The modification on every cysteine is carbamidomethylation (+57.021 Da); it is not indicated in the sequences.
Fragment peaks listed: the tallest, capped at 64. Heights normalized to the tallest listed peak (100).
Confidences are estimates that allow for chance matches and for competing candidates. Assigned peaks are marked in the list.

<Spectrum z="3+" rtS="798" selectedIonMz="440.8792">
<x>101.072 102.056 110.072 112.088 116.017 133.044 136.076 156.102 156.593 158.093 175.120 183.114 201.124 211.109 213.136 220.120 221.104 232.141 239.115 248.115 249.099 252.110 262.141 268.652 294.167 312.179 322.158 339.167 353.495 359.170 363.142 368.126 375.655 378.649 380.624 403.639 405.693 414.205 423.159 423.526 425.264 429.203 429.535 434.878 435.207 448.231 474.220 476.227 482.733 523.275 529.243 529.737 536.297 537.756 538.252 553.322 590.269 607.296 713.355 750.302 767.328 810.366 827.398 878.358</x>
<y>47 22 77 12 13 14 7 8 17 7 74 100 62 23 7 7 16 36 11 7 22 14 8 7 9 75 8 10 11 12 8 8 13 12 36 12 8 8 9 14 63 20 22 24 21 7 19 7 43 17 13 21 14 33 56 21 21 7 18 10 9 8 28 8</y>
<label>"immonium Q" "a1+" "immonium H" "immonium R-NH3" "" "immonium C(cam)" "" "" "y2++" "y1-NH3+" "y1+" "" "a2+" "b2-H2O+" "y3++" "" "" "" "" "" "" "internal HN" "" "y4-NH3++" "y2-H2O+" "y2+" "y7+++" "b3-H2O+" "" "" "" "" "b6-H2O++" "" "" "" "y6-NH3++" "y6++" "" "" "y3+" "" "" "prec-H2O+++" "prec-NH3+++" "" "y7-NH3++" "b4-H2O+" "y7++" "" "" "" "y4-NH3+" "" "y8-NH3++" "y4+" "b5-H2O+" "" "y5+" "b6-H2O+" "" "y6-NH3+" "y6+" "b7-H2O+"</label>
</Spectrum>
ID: EVQHNCQLHR - almost certain
Mods: only the fixed ones
Formula: C53H85N21O17S
Theoretical neutral mass: 1319.6153 Da
Intensity explained: 63%
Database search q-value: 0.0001
Organism: Mus musculus
Neutral mass: 1319.616 Da

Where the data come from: The sample was obtained from Mus musculus. Sample details: strain: B16F10; material: cells; genotype: stable expression of TurboID-MFN2; extract: streptavidin pull-down of biotinylated proteins. Protease used: trypsin. Acquisition details: instrument Q Exactive, fragmentation HCD.